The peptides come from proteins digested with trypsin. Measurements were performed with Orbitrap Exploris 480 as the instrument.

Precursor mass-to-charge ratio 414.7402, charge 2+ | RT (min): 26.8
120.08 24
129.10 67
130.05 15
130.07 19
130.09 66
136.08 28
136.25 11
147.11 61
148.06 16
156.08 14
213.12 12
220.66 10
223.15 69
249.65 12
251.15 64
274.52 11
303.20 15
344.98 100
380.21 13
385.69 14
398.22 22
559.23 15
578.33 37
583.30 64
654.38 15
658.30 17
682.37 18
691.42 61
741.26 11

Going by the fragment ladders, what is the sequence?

The 2+ precursor ion, m/z 414.7402, has neutral mass 827.466 Da.

y ladder (C-terminus first), start = water + proton (19.018):
y1 147.11: +128.09 = K
y? 303.20: +156.09 = a gap consistent with R, or G + V
y? 578.33: +275.13 = a gap consistent with F + Q, or K + M(+15.99)
y? 691.42: +113.09 = L/I
Difference between MH+ and the last y ion: 137.05 = H

Reading the b ions from the N-terminus, with a proton (1.007) as the start:
b2 251.15: +250.14 = a gap consistent with H + L/I
b3 398.22: +147.07 = F
b5 583.30: +185.08 = a gap consistent with A + N, or G + Q
b6 682.37: +99.07 = V
Last b -> MH+ - H2O (whole peptide): 128.09 = K

From b 398.22, y 303.20 and the neutral mass: 128.06 = Q
From b 583.30, y 303.20 and the neutral mass: 57.02 = G

Peptide matched to the spectrum: HLFQGVK, computed mass 827.465 Da. These steps cannot tell L from I.

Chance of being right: 0.99
Assignments: Imm-F = 120.08, y1-H2O = 129.10, y1-NH3 = 130.09, y1 = 147.11, a2 = 223.15, b2 = 251.15, y3 = 303.20, b3-H2O = 380.21, b3 = 398.22, y5 = 578.33, b5 = 583.30, b6 = 682.37, y6 = 691.42